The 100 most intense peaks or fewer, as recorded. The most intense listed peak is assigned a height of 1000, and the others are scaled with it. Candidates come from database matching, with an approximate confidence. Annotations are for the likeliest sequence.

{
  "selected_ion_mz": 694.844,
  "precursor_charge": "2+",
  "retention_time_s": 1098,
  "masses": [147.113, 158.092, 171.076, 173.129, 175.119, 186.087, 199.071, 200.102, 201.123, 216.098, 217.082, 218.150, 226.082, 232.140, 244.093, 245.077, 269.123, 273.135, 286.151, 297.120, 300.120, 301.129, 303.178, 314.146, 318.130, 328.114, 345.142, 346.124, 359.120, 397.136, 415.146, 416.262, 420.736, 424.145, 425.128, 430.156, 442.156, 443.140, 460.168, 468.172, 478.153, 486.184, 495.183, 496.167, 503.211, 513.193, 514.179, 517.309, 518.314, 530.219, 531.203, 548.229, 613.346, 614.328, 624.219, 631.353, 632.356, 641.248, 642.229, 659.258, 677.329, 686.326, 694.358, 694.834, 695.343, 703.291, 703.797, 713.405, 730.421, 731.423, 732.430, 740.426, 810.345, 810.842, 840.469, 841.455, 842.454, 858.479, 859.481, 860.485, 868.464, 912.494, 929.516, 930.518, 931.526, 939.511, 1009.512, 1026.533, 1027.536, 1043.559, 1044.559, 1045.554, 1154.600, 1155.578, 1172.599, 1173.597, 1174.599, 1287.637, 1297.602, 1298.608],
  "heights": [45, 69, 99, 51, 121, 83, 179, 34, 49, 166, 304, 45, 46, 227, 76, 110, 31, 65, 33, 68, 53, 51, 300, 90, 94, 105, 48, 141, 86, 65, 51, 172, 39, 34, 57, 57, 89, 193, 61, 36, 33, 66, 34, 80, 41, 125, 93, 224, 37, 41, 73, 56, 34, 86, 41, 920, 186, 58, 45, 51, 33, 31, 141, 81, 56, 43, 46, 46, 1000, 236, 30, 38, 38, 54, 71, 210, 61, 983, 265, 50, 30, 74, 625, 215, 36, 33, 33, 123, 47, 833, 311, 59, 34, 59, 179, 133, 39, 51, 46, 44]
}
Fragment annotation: 175.119 [y1]; 232.140 [y2]; 303.178 [y3]; 416.262 [y4]; 517.309 [y5]; 631.353 [y6]; 730.421 [y7]; 858.479 [y8]; 929.516 [y9]; 1043.559 [y10]; 1172.599 [y11]; 1287.637 [y12]; 217.082 [b2]; 346.124 [b3]; 460.168 [b4]; 531.203 [b5]; 659.258 [b6]; 158.092 [y1-NH3]; 286.151 [y3-NH3]; 613.346 [y6-H2O]; 614.328 [y6-NH3]; 840.469 [y8-H2O]; 841.455 [y8-NH3]; 420.736 [y8-H2O++]; 912.494 [y9-NH3]; 1026.533 [y10-NH3]; 1154.600 [y11-H2O]; 1155.578 [y11-NH3]; 199.071 [b2-H2O]; 328.114 [b3-H2O]; 442.156 [b4-H2O]; 443.140 [b4-NH3]; 513.193 [b5-H2O]; 514.179 [b5-NH3]; 641.248 [b6-H2O]; 318.130 [a3]; 503.211 [a5]; 686.326 [prec-NH3++]; 186.087 [NA internal]; 200.102 [AQ internal]; 216.098 [NT internal]; 226.082 [EN-H2O internal]; 244.093 [EN internal]; 245.077 [N[Deamidated]E internal]; 314.146 [NAQ internal]; 359.120 [N[Deamidated]EN internal]; 430.156 [N[Deamidated]ENA internal]; 518.314 [y5 iso1]; 632.356 [y6 iso1]; 731.423 [y7 iso1]; 732.430 [y7 iso2]; 842.454 [y8-NH3 iso1]; 859.481 [y8 iso1]; 860.485 [y8 iso2]; 930.518 [y9 iso1]; 931.526 [y9 iso2]; 1027.536 [y10-NH3 iso1]; 1044.559 [y10 iso1]; 1045.554 [y10 iso2]; 1173.597 [y11 iso1]; 1174.599 [y11 iso2]
Candidates: {"TN[Deamidated]ENAQVNTLAGR": "98%"}
Chemical formula: C55H93N19O23 | Share of listed intensity explained: 84% | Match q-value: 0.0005 | Protein match: 12S seed storage protein CRB (CRB, P15456) | Measured neutral mass: 1387.673 Da | Order taken from the database: none

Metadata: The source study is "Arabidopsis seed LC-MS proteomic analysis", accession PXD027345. Species: Arabidopsis thaliana. Sample conditions: strain: Columbia-0; material: germinating seeds; genotype: wild type; extract: total protein, chloroform/methanol precipitation, tryptic digest. Digestion: trypsin. Instrument and fragmentation method: Q Exactive HF, HCD.